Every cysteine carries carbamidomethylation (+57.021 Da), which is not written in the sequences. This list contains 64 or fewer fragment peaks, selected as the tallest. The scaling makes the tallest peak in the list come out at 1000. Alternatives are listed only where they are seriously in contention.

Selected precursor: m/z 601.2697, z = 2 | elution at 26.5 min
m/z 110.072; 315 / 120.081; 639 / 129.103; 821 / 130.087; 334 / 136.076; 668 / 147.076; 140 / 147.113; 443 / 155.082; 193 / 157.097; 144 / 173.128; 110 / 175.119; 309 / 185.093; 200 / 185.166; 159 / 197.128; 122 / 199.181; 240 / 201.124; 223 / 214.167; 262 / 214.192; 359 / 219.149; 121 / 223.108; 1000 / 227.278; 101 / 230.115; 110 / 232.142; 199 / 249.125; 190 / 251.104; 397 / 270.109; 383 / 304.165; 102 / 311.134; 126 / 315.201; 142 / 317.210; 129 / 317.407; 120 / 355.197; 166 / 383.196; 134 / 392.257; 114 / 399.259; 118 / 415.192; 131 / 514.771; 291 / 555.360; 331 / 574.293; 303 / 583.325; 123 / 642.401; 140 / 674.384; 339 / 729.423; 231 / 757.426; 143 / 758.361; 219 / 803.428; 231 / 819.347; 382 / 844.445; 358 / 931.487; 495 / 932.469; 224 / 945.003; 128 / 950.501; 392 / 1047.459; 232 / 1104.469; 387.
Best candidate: PGDICYYASR (99%)
Formula: C52H76N14O17S
Calculated mass: 1200.5234 Da
Explained intensity: 20%
Bond coverage: 5 of 9
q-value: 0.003
Source protein: Uncharacterized protein col4a2 (col4a2, A0A8M6Z838)
Protein's organism: Danio rerio
Cleavage: one end was not made by the enzyme
Ions assigned: 136.076 [imm Y] | 155.082 [b2+] | 175.119 [y1+] | 270.109 [b3+] | 355.197 [a4+] | 383.196 [b4+] | 819.347 [y6+] | 1047.459 [y8+] | 1104.469 [y9+]

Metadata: Sample organism: Danio rerio. Sample details: material: gastrointestinal tract. The sample was digested using trypsin. Measured on Q Exactive HF (HCD).